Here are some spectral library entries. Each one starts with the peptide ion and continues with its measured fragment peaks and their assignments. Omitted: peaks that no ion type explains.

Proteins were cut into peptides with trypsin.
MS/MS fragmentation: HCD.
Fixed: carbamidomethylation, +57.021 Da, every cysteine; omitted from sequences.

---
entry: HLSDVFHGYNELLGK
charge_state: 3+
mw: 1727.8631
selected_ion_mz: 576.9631
mz: [251.151, 204.135, 223.156, 650.292, 136.076, 120.081, 129.103, 201.124, 681.344, 699.345, 147.113, 585.772, 130.087, 317.219, 893.471, 552.279, 186.123, 447.218, 357.177, 515.768, 1030.539, 244.093]
intensity: [1.000, 0.875, 0.862, 0.854, 0.805, 0.672, 0.631, 0.568, 0.512, 0.512, 0.433, 0.410, 0.396, 0.393, 0.361, 0.309, 0.208, 0.204, 0.186, 0.185, 0.161, 0.159]
annotation: ["b2", "y2", "a2", "b11^2+", "immonium Y", "immonium F", "y1-H2O", "int. LS", "b6-H2O", "b6", "y1", "b10^2+", "y1-NH3", "y3", "y8", "b5", "y2-H2O", "b8^2+", "int. NEL", "y9^2+", "y9", "int. NE"]
Match probability: 99%

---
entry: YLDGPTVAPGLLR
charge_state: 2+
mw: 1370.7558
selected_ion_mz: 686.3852
mz: [136.076, 249.160, 626.399, 1095.617, 555.362, 980.590, 141.102, 169.097, 923.568, 725.468, 175.119, 277.155, 826.517, 199.109, 538.338, 392.182, 462.286, 201.124, 171.112, 288.204, 229.119, 155.082, 173.129, 181.097]
intensity: [1.000, 0.574, 0.464, 0.406, 0.366, 0.312, 0.280, 0.248, 0.226, 0.138, 0.137, 0.132, 0.104, 0.060, 0.057, 0.056, 0.053, 0.052, 0.049, 0.043, 0.041, 0.035, 0.033, 0.033]
annotation: ["immonium Y", "a2", "y6", "y11", "y5", "y10", "int. AP-CO", "int. AP", "y9", "y7", "y1", "b2", "y8", "int. PT", "y5-NH3", "b3", "y9^2+", "int. TV", "int. VA", "y2", "int. LD", "int. GP", "int. TV-CO", "int. PT-H2O"]
Match probability: 99%

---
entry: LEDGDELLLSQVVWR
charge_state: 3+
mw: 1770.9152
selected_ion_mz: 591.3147
mz: [774.428, 887.510, 460.267, 559.336, 175.119, 361.198, 687.395, 772.334, 215.140, 530.210, 216.098, 199.180, 243.134, 659.249, 159.092, 1000.600, 417.126, 227.175, 344.170, 885.424, 641.237, 670.368, 201.123, 288.084, 512.198, 315.167, 744.340, 756.391, 415.182, 754.328, 183.113, 502.218, 379.208, 358.161, 302.100, 245.077, 870.501, 869.500, 173.129, 443.240]
intensity: [1.000, 0.518, 0.463, 0.430, 0.321, 0.302, 0.280, 0.255, 0.196, 0.188, 0.183, 0.178, 0.166, 0.161, 0.152, 0.147, 0.140, 0.130, 0.126, 0.120, 0.119, 0.111, 0.110, 0.102, 0.098, 0.095, 0.088, 0.086, 0.084, 0.079, 0.078, 0.077, 0.072, 0.070, 0.068, 0.065, 0.062, 0.057, 0.055, 0.055]
annotation: ["y6", "y7", "y3", "y4", "y1", "y2", "y5", "b7", "a2", "b5", "int. SQ", "int. LL-CO", "b2", "b6", "immonium W", "y8", "int. EDGD", "int. LL", "y2-NH3", "b8", "b6-H2O", "y5-NH3", "int. LS", "int. DGD", "b5-H2O", "int. SQV", "a7", "y13-H2O^2+", "b4", "b7-H2O", "int. LS-H2O", "a5", "y6-NH3^2+", "b3", "int. EDG", "int. ED", "y7-H2O 13C", "y7-H2O", "int. LS-CO", "y3-NH3"]
Match probability: 99%